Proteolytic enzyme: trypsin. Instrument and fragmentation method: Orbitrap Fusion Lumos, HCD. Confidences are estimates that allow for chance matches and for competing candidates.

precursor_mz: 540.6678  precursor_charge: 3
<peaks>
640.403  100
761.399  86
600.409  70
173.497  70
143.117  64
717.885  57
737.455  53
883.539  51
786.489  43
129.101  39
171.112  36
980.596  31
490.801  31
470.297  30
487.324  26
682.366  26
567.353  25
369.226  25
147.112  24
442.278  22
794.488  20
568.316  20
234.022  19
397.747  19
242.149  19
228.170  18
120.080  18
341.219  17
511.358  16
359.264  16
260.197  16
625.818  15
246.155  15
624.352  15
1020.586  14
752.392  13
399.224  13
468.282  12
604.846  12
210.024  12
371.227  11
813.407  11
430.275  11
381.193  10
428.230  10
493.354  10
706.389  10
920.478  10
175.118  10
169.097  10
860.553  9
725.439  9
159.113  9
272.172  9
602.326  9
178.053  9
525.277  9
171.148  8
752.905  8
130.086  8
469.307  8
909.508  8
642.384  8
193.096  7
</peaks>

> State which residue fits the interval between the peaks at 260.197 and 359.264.
Peak-to-peak difference 99.067; matches valine (V), residue mass 99.068.

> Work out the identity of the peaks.
y1 at 147.112 | y2 at 260.197 | y3 at 359.264 | y4 at 487.324 | y5 at 600.409 | y6 at 786.489 | y7 at 883.539 | y7++ at 442.278 | y8 at 980.596 | y8++ at 490.801 | y12++ at 725.439 | b2 at 171.112 | b5 at 511.358 | b6 at 640.403 | b7 at 737.455 | b7++ at 369.226 | b9 at 1020.586 | y1-H2O at 129.101 | y1-NH3 at 130.086 | y4-NH3 at 470.297 | b5-H2O at 493.354 | a2 at 143.117 | internal-VK at 228.170 | internal-IQ at 242.149 | internal-IQV at 341.219 | internal-KLE at 371.227 | internal-PPW at 381.193 | internal-WIQ at 428.230 | internal-KLEP at 468.282 | internal-PWIQV at 624.352

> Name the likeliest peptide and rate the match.
AVVKLEPPWIQVLK
Conf.: 99%

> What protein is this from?
Low affinity immunoglobulin gamma Fc region receptor II (Fcgr2, P08101), residues 36 to 49 (not unique: other genes encoding it, 1).

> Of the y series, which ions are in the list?
y1, y2, y3, y4, y5, y6, y7, y8 and y12.